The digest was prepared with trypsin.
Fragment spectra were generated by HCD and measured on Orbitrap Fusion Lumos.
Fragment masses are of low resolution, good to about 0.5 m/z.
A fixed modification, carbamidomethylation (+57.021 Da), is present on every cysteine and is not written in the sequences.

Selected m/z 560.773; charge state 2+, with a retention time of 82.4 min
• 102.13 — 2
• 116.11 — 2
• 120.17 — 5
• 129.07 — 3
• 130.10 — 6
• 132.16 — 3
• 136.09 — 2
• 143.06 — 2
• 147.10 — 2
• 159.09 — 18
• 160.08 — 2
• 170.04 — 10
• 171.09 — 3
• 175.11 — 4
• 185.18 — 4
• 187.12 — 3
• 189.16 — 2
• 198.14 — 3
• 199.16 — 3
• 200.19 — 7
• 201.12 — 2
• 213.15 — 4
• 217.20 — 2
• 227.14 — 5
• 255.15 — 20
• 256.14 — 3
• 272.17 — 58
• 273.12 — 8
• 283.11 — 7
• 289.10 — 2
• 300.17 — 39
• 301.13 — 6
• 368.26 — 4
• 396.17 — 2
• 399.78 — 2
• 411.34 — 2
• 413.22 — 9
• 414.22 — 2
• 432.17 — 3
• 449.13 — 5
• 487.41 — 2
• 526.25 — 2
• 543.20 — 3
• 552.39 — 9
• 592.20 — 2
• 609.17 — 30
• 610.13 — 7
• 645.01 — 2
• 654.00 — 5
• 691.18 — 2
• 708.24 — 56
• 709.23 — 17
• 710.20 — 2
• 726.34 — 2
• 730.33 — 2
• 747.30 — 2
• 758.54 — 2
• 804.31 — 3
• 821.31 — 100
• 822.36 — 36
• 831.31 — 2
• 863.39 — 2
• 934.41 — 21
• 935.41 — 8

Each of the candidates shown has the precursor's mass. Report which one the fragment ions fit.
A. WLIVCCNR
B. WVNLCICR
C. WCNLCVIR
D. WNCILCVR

A. b and y ions matched in the spectrum: 10 for A, 3 for B, 2 for C and 3 for D.

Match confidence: high
Fragment assignments: 175.11 -> y1 | 272.17 -> a2 | 289.10 -> y2 | 300.17 -> b2 | 411.34 -> y6++ | 413.22 -> b3 | 414.22 -> b3 M+1 | 432.17 -> y3-NH3 | 449.13 -> y3 | 592.20 -> y4-NH3 | 609.17 -> y4 | 610.13 -> y4 M+1 | 708.24 -> y5 | 709.23 -> y5 M+1 | 821.31 -> y6 | 822.36 -> y6 M+1 | 934.41 -> y7 | 935.41 -> y7 M+1